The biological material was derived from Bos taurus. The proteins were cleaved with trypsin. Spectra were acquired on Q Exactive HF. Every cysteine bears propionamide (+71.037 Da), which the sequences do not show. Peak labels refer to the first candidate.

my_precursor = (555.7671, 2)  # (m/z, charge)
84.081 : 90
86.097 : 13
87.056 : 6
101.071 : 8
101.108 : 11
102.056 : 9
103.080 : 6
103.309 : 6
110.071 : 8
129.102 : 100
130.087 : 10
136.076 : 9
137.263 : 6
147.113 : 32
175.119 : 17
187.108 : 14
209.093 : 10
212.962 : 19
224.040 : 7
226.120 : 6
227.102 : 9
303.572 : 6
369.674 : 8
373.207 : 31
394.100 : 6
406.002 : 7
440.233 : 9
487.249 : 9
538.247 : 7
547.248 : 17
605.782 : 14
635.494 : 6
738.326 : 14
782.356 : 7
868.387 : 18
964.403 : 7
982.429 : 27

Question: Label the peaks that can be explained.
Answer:
147.113: y1
373.207: y3
487.249: y4
868.387: y7
982.429: y8
738.326: b6
964.403: b8
129.102: y1-H2O
130.087: y1-NH3
226.120: b2-NH3
101.108: a1
547.248: p-NH3(2+)
84.081: imm(K-NH3)
87.056: imm(N)
102.056: imm(E)
136.076: imm(Y)

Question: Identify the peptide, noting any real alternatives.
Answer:
  KNSYMNPEK | 99%